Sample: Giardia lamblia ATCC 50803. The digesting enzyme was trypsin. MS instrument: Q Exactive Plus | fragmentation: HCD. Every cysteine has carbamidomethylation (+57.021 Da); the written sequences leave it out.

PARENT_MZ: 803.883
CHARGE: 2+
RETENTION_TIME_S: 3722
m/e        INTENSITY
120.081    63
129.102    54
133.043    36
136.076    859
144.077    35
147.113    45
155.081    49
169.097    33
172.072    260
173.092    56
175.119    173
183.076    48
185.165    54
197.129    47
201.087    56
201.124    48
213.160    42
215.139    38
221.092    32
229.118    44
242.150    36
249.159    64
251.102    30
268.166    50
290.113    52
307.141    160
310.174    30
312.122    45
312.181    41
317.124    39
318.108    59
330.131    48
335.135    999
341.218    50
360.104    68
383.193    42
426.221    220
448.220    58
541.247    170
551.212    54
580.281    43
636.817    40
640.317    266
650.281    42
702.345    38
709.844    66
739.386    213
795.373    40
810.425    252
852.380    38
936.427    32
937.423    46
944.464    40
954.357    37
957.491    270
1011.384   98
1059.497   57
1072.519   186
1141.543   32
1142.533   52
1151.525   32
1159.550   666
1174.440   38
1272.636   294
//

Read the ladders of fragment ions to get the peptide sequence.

With a charge of 2+, the precursor at m/z 803.883 amounts to 1605.751 Da as a neutral molecule.

y series, read from the C-terminus, beginning at water plus a proton (19.018):
y1 175.119: +156.101 = R
y2 312.181: +137.062 = H
y3 426.221: +114.040 = N
y4 541.247: +115.026 = D
y5 640.317: +99.070 = V
y6 739.386: +99.069 = V
y7 810.425: +71.039 = A
y8 957.491: +147.066 = F
y9 1072.519: +115.028 = D
y10 1159.550: +87.031 = S
y11 1272.636: +113.086 = L/I
Last y -> MH+ (whole peptide): 334.12 = unidentified residues

b ladder as read from the N-terminus, with a proton (1.007) as the base:
b2 172.072: +171.065 = a gap that fits G + N (order open)
b3 335.135: +163.063 = Y
b4 448.220: +113.085 = L/I
b6 650.281: +202.061 = a gap that fits A + M, or D + S (order open)

These steps get as far as [171.065 Da]YLSDFAVVDNHR, leaving the gaps open. Leu and Ile weigh the same, so both are written L.

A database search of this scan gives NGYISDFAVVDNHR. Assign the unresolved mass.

NG accounts for the 171.065 gap (calc. 171.064).
The whole peptide comes to 1605.754 Da, against 1605.751 measured.

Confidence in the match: secure
Assignments: [(335.14, "b3+"), (136.08, "Y immonium"), (1159.55, "y10+"), (1272.64, "y11+"), (957.49, "y8+"), (640.32, "y5+"), (172.07, "b2+"), (810.43, "y7+"), (426.22, "y3+"), (739.39, "y6+"), (1072.52, "y9+"), (175.12, "y1+"), (541.25, "y4+"), (307.14, "a3+"), (709.84, "y12-NH3++"), (120.08, "F immonium"), (318.11, "b3-NH3+"), (448.22, "b4+"), (1142.53, "y10-NH3+"), (201.12, "IS internal"), (580.28, "y10++"), (650.28, "b6+"), (312.18, "y2+"), (795.37, "parent-NH3++"), (636.82, "y11++"), (317.12, "b3-H2O+"), (144.08, "a2+"), (221.09, "GY internal"), (1141.54, "y10-H2O+")]